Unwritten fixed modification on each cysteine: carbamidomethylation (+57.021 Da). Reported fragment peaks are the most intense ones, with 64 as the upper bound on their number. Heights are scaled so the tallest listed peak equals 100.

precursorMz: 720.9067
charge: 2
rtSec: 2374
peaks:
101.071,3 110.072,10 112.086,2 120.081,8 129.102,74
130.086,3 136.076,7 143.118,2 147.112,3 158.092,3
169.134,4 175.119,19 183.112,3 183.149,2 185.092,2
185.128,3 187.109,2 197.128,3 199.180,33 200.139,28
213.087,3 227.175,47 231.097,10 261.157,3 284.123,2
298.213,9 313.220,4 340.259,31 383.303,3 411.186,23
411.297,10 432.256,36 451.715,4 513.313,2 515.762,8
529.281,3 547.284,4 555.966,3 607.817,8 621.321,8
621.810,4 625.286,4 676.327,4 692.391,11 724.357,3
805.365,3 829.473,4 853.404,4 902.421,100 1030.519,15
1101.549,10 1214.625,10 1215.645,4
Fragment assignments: imm(R-NH3) (112.086), y1-NH3 (158.092), y1 (175.119), int(LA) (185.128), a2 (199.180), int(AK) (200.139), b2 (227.175), int(ILA) (298.213), int(LAK) (313.220), b3 (340.259), a4 (383.303), b4 (411.297), y4 (432.256), y8^2 (451.715), y9^2 (515.762), y5 (547.284), y11^2 (607.817), y6 (676.327), y7 (805.365), y8 (902.421), y9 (1030.519), y10 (1101.549), y11 (1214.625)
Candidate sequences:
1. LILAKPEEDSLGR - 99%
PTMs: none | Error: +0.3 ppm | Cleavages seen: 9 of 12 | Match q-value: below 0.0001 | Organism: Myxococcus xanthus | Precursor neutral mass: 1439.799 Da | Order not fixed by the main ion series: S10-G12

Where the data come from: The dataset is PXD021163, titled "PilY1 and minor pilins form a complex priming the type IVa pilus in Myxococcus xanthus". The sample is from Myxococcus xanthus DK 1622. Conditions of this sample: strain: DK1622 derivative. Digested with trypsin. Instrument of acquisition: Q Exactive.